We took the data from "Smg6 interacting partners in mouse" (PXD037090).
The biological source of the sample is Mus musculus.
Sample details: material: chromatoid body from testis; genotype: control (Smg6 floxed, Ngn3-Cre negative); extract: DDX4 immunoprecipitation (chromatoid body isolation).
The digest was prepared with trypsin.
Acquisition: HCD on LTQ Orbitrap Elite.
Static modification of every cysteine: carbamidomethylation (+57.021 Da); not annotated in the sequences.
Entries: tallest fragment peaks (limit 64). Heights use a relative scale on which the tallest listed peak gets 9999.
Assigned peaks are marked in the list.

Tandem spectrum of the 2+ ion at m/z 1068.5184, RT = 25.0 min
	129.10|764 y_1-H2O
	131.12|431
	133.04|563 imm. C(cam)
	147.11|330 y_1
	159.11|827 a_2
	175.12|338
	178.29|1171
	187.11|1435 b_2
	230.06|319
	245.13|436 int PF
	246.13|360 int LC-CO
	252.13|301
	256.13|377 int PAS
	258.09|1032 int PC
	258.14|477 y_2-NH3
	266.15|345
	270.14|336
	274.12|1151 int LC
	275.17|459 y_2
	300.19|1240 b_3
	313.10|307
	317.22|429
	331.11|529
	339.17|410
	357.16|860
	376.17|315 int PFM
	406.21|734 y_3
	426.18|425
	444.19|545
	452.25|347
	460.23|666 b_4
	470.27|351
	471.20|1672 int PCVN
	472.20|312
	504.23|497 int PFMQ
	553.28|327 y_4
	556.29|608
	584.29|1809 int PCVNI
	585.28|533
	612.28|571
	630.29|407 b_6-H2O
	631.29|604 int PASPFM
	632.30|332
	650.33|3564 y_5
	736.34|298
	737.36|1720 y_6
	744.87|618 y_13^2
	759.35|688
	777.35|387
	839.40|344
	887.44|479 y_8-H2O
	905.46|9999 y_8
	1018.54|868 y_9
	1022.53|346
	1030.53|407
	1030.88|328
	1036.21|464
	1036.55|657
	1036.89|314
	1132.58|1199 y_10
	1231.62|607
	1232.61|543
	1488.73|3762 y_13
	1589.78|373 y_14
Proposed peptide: SVLCSTPCVNIPASPFMQK [99%]
Cleavages seen: 14 of 18; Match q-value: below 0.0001; Organism: Mus musculus; Measured neutral mass: 2135.022 Da